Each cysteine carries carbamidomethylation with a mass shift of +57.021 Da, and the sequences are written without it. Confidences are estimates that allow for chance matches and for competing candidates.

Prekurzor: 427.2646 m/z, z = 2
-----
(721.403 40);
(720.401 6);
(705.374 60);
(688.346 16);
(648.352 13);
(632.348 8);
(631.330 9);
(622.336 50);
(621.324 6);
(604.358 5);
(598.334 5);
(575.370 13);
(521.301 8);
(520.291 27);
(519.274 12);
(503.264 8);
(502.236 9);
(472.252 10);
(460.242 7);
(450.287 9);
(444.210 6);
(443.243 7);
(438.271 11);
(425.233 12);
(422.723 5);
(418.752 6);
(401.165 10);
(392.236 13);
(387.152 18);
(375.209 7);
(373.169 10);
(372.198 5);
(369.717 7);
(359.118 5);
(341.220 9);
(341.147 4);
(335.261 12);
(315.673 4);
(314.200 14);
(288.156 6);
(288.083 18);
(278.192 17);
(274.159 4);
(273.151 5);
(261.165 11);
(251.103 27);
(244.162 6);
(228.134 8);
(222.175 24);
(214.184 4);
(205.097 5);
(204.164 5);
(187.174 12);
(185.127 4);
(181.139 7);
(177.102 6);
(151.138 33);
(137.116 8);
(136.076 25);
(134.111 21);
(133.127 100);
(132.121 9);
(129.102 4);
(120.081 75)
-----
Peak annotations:
151.138  y1
222.175  y2
335.261  y3
450.287  y4
622.336  y6
721.403  y7
519.274  b5
133.127  y1-H2O
134.111  y1-NH3
204.164  y2-H2O
214.184  b2-H2O
418.752  p-NH3^2
288.083  internal GDD
387.152  internal VGDD
401.165  internal GDDI
Rank 1: K[Label:2H(4)]VGDDIAK[Label:2H(4)], probability 99%
Modified residues: a SILAC label on K1 and a SILAC label on K8; Monoisotopic mass: 852.5156 Da; Mass error: -1.2 ppm; Share of listed intensity explained: 39%; Bond coverage: 6 of 7; Protein's organism: Homo sapiens; Observed mass: 852.515 Da; Residues the ladder does not order: G3-D4

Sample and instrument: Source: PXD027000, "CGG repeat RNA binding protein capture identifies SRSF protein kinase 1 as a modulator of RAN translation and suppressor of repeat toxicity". This one is from Homo sapiens. Sample conditions: strain: HEK293T; material: cells; extract: FLAG pull-down of PP7-tagged RNA. Proteins were digested with trypsin. Recorded with HCD fragmentation (instrument: Orbitrap Fusion).